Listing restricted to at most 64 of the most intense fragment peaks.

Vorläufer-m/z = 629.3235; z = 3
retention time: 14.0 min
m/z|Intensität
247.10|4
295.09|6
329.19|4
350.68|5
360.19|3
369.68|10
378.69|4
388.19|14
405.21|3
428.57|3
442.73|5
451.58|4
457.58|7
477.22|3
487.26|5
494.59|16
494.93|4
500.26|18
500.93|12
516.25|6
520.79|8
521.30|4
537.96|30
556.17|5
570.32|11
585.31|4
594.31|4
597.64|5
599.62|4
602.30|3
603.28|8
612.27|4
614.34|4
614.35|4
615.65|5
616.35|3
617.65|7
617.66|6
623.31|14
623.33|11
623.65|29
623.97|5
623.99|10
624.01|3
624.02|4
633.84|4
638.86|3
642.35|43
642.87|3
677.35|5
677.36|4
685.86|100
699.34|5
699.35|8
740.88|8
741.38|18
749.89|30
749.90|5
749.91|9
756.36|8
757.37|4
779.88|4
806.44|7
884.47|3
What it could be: {"[-17.0265]-QYLQSGSVRKGPTGDRGP": "99%"}
Modified residues: cyclisation to pyroglutamate on the N-terminus
Chemical formula: C80H128N26O27
Theoretical neutral mass: 1884.9442 Da
Backbone bonds with an ion: 11 of 17
Peaks accounted for: 247.10 = a2, 329.19 = y3, 360.19 = a3, 369.68 = y8-H2O++, 378.69 = y8++, 388.19 = b3, 405.21 = int(YLQ), 442.73 = y9++, 500.26 = y15+++, 516.25 = b4, 520.79 = y10++, 537.96 = y16+++, 570.32 = y11++, 585.31 = b11-H2O++, 594.31 = b11++, 602.30 = y6, 603.28 = b5, 623.31 = precursor-H2O+++, 623.65 = precursor-NH3+++, 633.84 = b12-H2O++, 642.35 = y13++, 677.35 = y14-NH3++, 685.86 = y14++, 699.34 = y7, 740.88 = y15-H2O++, 741.38 = y15-NH3++, 749.89 = y15++, 756.36 = y8, 806.44 = y16++, 884.47 = y9

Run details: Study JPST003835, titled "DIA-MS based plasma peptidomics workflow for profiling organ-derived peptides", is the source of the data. Sample: Mus musculus. The sample: material: plasma; extract: endogenous peptide extract. Digestion: none; peptides measured without protease treatment. The instrument in this experiment was timsTOF HT.